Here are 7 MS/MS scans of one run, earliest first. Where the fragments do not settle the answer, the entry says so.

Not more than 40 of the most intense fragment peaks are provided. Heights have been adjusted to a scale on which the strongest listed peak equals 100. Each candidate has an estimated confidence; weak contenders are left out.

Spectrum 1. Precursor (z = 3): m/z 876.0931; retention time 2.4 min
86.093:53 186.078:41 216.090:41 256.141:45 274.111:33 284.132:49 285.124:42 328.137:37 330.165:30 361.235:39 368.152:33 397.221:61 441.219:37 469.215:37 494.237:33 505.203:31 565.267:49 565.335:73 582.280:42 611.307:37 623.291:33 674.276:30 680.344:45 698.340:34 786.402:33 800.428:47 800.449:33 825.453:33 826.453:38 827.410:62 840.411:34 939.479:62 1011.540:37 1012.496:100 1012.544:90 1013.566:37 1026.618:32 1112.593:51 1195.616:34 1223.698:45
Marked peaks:
y5: 565.335
y7: 826.453
y9: 1011.540
b4: 469.215
y11-17^2+: 611.307
y13-17^2+: 698.340
b5-17: 565.267
Candidates, best first:
1. ANPWLGNFAAGN(deam)SSQVNAFNGFITK | speculative, 15%
2. ANPWLGN(deam)FAAGNSSQVNAFNGFITK | speculative, 10%
3. ANPWLGNFAAGNSSQVNAFNGFITK via the M+1 peak | speculative, 10%
4. ANPWLGNFAAGNSSQVN(deam)AFNGFITK | speculative, 5%

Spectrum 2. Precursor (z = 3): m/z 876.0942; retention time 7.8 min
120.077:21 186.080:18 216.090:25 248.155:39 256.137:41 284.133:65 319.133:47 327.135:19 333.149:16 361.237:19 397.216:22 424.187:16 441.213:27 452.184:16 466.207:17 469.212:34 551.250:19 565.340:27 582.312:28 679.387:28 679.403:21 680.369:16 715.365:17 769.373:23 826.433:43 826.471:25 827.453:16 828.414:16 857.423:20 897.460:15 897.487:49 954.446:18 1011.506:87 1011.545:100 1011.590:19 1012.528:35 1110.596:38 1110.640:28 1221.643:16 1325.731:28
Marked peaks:
y5: 565.340
y6: 679.387
y7: 826.433
y8: 897.487
y9: 1011.545
y10: 1110.596
y16^2+: 828.414
b4: 469.212
b5: 582.312
y11-17: 1221.643
b9-17: 954.446
internal PWLGNF: 715.365
Candidates, best first:
1. ANPWLGNFAAGN(deam)SSQVNAFNGFITK | tentative, 45%
2. ANPWLGNFAAGNSSQVNAFNGFITK via the M+1 peak | speculative, 15%
3. ANPWLGN(deam)FAAGNSSQVNAFNGFITK | speculative, 15%

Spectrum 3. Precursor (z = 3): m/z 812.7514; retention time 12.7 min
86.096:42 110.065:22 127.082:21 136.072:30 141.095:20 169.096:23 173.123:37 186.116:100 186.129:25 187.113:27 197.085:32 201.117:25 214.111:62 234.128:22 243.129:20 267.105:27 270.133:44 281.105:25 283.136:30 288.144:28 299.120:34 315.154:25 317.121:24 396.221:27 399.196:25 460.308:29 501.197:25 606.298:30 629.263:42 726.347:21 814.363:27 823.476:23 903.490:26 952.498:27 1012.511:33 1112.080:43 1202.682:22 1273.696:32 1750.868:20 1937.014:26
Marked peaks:
y4: 460.308
y8: 952.498
y11: 1273.696
y19^2+: 1112.080
b3-18: 283.136
b4-18: 396.221
Imm-L/I: 86.096
Candidates, best first:
1. NVSLSIEQYEAIHEAYQ(deam)ILSK | tentative, 45%

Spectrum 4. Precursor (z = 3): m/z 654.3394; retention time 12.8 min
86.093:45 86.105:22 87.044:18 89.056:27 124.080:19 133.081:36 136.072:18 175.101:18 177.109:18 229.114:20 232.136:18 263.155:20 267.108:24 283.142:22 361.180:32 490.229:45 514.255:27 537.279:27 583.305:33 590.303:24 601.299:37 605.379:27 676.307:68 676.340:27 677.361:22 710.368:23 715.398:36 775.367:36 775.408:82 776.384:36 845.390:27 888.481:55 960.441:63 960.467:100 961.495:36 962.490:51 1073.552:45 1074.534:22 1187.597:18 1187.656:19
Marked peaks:
y3: 361.180
y4: 490.229
y6: 676.340
y7: 775.408
y8: 888.481
b5: 601.299
b8: 960.467
b9: 1073.552
b9^2+: 537.279
b5-18: 583.305
Candidates, best first:
1. (cam)-RVNSSLMDLLVSVEEGR | speculative, 25%

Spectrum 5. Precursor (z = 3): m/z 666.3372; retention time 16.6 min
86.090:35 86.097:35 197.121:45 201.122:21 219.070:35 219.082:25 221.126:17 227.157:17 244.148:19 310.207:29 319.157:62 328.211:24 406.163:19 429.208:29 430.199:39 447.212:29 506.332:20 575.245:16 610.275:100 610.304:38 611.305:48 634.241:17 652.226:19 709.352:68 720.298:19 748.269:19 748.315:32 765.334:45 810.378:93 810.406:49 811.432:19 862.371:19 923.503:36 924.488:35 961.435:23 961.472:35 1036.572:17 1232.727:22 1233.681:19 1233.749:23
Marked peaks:
y2: 319.157
y3: 447.212
y4: 610.275
y5: 709.352
y6: 810.406
y8: 1036.572
b6: 652.226
b7: 765.334
b8: 862.371
b9: 961.435
y3-18: 429.208
y3-17: 430.199
b6-18: 634.241
a2: 219.082
internal TV: 201.122
Imm-L/I: 86.097
Candidates, best first:
1. DMGSFNIPVIITVYQD(cam)K | tentative, 60%
2. DMGSFNIPVIITVYQDK(cam) | speculative, 15%
The peaks do not settle the modification site.

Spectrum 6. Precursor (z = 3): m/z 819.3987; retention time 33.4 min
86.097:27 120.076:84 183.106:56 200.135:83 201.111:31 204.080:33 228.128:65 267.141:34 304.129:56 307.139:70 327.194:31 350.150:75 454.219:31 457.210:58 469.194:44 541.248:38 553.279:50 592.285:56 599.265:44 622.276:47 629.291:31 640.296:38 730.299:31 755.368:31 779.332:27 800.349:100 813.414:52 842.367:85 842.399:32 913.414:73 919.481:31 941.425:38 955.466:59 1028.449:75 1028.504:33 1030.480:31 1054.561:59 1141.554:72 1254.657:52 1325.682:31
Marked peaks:
y4: 592.285
y6: 842.367
y7: 955.466
y9: 1141.554
y10: 1254.657
y11: 1325.682
y15^2+: 813.414
b5-17: 541.248
b10-18: 941.425
Imm-L/I: 86.097
Candidates, best first:
1. QVVC(cam)AASDGATAALSVISYLEH(cam)H | speculative, 20%
2. QVVC(cam)AASDGATAALSVISYLEHH(cam) | speculative, 20%
The peaks do not settle the modification site.

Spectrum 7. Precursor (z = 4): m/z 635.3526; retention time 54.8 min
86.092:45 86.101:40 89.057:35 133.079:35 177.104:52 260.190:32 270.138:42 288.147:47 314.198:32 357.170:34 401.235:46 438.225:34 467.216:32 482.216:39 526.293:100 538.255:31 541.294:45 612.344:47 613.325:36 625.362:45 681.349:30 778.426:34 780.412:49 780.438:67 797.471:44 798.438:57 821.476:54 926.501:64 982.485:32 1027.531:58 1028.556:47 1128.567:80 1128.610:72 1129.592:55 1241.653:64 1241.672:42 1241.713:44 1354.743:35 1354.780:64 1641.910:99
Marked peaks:
y4: 526.293
y5: 625.362
y8: 926.501
y9: 1027.531
y10: 1128.610
y11: 1241.672
y12: 1354.743
y15: 1641.910
b5: 541.294
b6: 612.344
b8: 798.438
b8-18: 780.438
Candidates, best first:
1. IALQN(deam)AVSVSSLLLTTEATVHEIK | fair, 75%
2. IALQ(deam)NAVSVSSLLLTTEATVHEIK | speculative, 10%
The peaks do not settle the modification site.

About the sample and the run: Sample conditions: organism: Helicobacter pylori. Enzymatic digestion was performed using trypsin.